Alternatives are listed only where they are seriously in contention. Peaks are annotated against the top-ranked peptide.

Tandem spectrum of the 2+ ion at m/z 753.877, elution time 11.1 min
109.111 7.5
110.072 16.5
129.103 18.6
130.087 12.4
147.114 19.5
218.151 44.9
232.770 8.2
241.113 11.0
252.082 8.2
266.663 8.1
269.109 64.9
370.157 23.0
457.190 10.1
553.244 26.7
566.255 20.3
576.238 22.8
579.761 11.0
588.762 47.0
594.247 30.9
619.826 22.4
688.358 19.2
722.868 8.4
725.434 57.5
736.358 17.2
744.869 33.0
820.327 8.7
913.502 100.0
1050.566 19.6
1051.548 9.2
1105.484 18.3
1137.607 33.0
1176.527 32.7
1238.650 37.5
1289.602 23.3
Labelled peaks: 147.114 y1, 218.151 y2, 913.502 y9, 1050.566 y10, 1137.607 y11, 1238.650 y12, 619.826 y12++, 688.358 y13++, 269.109 b2, 370.157 b3, 457.190 b4, 594.247 b5, 1105.484 b10, 553.244 b10++, 1176.527 b11, 588.762 b11++, 1289.602 b12, 129.103 y1-H2O, 130.087 y1-NH3, 576.238 b5-H2O, 579.761 b11-H2O++, 241.113 a2, 566.255 a5, 744.869 precursor-H2O++, 110.072 imm(H)
Leading candidate: MHTSHPEVGEAIAK [confident, 99%]
PTMs: none; Calculated monoisotopic mass: 1505.7297 Da; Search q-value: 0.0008; Measured neutral mass: 1505.739 Da; Termini: one end was not made by the enzyme; Residues whose order the peaks leave open: P6-E10

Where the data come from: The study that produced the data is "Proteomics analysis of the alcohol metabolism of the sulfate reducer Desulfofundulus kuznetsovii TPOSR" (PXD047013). This one is from Desulfofundulus sp. TPOSR. Sample conditions: strain: TPOSR (DSM 110707); genome: GCF_011393055.1; material: cells; treatment: methanol (20 mM) as electron donor; time: mid-exponential phase. The digestion used trypsin. MS/MS on Orbitrap Exploris 480, fragmentation by HCD.